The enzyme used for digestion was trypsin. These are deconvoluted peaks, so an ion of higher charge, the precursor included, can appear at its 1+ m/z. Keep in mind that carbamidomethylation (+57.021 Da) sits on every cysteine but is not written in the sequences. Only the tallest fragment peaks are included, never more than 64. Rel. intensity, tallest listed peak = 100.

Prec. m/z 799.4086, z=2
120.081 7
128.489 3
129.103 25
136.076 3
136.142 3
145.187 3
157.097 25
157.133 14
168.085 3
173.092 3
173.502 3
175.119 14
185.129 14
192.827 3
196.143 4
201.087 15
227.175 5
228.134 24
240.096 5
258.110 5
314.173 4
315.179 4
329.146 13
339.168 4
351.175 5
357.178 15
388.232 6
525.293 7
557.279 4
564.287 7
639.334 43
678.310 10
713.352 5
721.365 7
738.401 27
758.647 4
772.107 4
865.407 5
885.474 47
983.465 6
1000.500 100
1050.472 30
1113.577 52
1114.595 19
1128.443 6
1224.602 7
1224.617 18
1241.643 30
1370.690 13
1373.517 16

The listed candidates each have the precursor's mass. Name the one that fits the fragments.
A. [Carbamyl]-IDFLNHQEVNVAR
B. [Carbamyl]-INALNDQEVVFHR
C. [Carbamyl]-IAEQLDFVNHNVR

Answer: C, [Carbamyl]-IAEQLDFVNHNVR.

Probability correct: 0.85
Labelled peaks: y1+ (175.12), y3+ (388.23), y4+ (525.29), y5+ (639.33), y6+ (738.40), y7+ (885.47), y8+ (1000.50), y9+ (1113.58), y10+ (1241.64), y11+ (1370.69), y12++ (721.37), b1+ (157.10), b2+ (228.13), b3+ (357.18), b6+ (713.35), y8-NH3+ (983.47), y10-NH3+ (1224.62), b3-H2O+ (339.17), a1+ (129.10), AE-CO internal (173.09), AE internal (201.09), EQ-H2O internal (240.10), EQ internal (258.11), AEQ internal (329.15), Imm-F (120.08)